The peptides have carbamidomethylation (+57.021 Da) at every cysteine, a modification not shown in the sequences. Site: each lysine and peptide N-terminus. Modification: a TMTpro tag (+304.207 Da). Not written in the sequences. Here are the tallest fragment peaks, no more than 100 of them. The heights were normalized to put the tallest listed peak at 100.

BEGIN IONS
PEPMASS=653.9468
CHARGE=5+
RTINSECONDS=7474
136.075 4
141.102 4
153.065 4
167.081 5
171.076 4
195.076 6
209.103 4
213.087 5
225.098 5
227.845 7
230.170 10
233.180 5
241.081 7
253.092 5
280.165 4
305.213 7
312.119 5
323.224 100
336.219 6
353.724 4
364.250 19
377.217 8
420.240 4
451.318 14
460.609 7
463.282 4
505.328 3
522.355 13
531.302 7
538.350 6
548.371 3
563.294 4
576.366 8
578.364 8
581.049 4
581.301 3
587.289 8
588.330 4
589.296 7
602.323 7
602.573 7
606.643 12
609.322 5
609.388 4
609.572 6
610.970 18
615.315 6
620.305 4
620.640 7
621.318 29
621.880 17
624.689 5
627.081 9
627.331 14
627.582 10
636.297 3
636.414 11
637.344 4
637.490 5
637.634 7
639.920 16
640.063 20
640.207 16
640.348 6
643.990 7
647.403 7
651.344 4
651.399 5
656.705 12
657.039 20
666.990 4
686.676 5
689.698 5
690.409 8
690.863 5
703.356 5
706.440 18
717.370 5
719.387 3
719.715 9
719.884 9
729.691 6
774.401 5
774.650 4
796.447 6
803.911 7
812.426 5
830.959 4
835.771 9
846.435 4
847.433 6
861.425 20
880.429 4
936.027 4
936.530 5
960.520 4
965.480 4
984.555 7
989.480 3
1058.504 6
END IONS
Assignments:
  451.32 y1 +K
  538.35 y2 +S
  609.39 y3 +A
  706.44 y4 +P
  353.72 y4 2+
  717.37 b11 2+
  880.43 b15 2+
  587.29 b15 3+
  610.97 b16 3+ +A
  965.48 b17 2+ +V
  643.99 b17 3+
  686.68 b18 3+ +Q
  729.69 b19 3+ +E
  651.34 b10-NH3 2+
  305.21 tag ion
Putative peptide: GRPAPGFHHGDGPGN[Deamidated]AVQEIM[Oxidation]IPASK
Confidence: 0.70
Next best: n/a
Measured neutral mass: 3264.698 Da

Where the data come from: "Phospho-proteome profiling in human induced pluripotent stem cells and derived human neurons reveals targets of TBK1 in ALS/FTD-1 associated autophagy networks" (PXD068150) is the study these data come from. Sample organism: Homo sapiens. Recorded for this sample: method: TMTpro 18-plex, Orbitrap HCD MS2. Cleaved with trypsin. Fragmentation technique: HCD.